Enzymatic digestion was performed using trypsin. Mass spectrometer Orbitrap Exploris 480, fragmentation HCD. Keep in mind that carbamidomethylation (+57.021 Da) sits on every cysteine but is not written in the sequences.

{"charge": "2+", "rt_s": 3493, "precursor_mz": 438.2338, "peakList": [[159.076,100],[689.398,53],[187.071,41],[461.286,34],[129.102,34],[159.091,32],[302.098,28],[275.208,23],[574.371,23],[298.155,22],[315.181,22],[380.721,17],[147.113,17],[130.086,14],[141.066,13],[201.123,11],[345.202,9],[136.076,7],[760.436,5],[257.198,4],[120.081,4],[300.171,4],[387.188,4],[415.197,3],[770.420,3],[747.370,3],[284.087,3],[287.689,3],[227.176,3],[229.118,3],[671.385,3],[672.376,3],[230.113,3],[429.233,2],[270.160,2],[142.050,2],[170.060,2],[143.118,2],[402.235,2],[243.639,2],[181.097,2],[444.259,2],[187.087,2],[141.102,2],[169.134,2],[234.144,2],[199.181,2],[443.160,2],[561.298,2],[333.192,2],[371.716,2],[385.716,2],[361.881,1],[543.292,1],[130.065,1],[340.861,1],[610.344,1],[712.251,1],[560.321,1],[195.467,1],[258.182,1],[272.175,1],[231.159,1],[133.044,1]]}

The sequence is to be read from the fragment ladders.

The neutral mass is 874.453 Da for the 2+ precursor at m/z 438.2338.

y series, read from the C-terminus, beginning at water plus a proton (19.018):
y1 147.113: +128.095 = K
y2 275.208: +128.095 = K
y3 461.286: +186.078 = W
y4 574.371: +113.085 = L/I
y5 689.398: +115.027 = D
y6 760.436: +71.038 = A
Taking the last y ion from MH+ leaves 115.02 = D

From the N-terminus, the b series, with one proton (1.007) as its origin:
b ion 187.071: +186.064 = a gap that may be W, or A + D, or E + G (this step gives no order)
b ion 302.098: +115.027 = D

It matches DADIWKK, which is 874.455 Da by calculation. Telling L from I takes more than these masses.

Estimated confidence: very high
Annotated peaks: 159.076 -> a2, 689.398 -> y5, 187.071 -> b2, 461.286 -> y3, 129.102 -> y1-18, 159.091 -> imm. W, 302.098 -> b3, 275.208 -> y2, 574.371 -> y4, 315.181 -> int. WK, 380.721 -> y6^2, 147.113 -> y1, 130.086 -> y1-17, 201.123 -> int. DI-28, 345.202 -> y5^2, 760.436 -> y6, 257.198 -> y2-18, 300.171 -> int. IW, 415.197 -> int. DIW, 284.087 -> b3-18, 287.689 -> y4^2, 229.118 -> int. DI, 671.385 -> y5-18, 672.376 -> y5-17, 429.233 -> precursor-18^2, 444.259 -> y3-17, 371.716 -> y6-18^2, 543.292 -> int. DIWK, 258.182 -> y2-17, 272.175 -> int. IW-28